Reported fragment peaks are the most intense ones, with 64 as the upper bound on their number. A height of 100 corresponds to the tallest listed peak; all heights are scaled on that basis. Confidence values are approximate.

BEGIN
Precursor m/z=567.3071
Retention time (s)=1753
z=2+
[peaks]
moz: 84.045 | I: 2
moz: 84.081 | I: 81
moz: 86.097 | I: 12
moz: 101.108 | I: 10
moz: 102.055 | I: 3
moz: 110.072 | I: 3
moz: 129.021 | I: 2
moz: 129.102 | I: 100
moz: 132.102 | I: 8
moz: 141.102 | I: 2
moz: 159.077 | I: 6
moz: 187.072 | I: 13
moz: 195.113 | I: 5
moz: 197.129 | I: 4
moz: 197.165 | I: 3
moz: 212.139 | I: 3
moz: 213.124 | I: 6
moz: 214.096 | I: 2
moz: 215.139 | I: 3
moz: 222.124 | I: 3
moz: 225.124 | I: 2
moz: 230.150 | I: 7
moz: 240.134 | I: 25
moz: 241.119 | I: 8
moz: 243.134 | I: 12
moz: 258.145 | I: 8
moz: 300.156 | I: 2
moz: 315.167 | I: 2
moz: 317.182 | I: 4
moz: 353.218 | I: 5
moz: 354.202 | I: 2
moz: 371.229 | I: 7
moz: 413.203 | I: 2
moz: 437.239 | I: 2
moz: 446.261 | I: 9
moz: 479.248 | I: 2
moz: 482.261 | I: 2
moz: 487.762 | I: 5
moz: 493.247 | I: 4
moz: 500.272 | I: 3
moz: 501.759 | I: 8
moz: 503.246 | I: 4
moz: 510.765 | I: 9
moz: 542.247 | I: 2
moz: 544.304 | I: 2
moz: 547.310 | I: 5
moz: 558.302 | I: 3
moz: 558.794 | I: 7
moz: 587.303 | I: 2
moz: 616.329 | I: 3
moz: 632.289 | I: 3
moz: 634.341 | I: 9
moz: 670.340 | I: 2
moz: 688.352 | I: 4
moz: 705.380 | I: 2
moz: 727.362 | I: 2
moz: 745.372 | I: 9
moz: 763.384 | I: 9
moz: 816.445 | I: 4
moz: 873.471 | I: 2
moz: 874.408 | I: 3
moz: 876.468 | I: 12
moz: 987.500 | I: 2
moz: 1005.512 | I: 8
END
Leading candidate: KEIESTKGEL
Conf.: 99%
Chemical formula: C48H84N12O19
Calculated mass: 1132.5976 Da
Explained intensity: 65%
Bonds covered: 9 of 9
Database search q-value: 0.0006
Organism: Homo sapiens
Measured neutral mass: 1132.600 Da
Residues the ladder does not order: none
Matched peaks:
immonium E-H2O: 84.045
immonium K-NH3: 84.081
immonium L/I: 86.097
a1: 101.108
immonium E: 102.055
y1: 132.102
int. GE-CO: 159.077
int. GE: 187.072
a2: 230.150
b2-H2O: 240.134
b2-NH3: 241.119
y2-H2O: 243.134
b2: 258.145
y3-H2O: 300.156
int. KGE: 315.167
int. STK: 317.182
b3-H2O: 353.218
b3-NH3: 354.202
b3: 371.229
b8++: 437.239
y4: 446.261
b4-H2O: 482.261
b9-NH3++: 493.247
b4: 500.272
b9++: 501.759
y5: 547.310
prec-H2O++: 558.302
prec-NH3++: 558.794
b5: 587.303
y6-H2O: 616.329
y6: 634.341
b6-H2O: 670.340
b6: 688.352
y7-H2O: 745.372
y7: 763.384
b7: 816.445
b8: 873.471
y8: 876.468
y9-H2O: 987.500
y9: 1005.512

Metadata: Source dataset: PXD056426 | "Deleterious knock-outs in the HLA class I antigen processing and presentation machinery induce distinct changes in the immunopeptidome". The sample was prepared from Homo sapiens. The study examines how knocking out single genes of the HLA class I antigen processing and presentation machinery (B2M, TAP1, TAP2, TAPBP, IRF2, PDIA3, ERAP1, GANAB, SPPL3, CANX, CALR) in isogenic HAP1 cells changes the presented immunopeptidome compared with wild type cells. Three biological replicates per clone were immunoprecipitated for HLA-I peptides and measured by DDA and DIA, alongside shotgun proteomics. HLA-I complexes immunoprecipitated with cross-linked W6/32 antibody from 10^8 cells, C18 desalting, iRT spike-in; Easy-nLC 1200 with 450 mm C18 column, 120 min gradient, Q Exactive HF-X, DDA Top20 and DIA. The sample: strain: HAP1; material: cultured cells; extract: HLA class I immunopeptides (W6/32 immunoprecipitation). The analysis was done without digesting the sample with a protease. The method of fragmentation was HCD.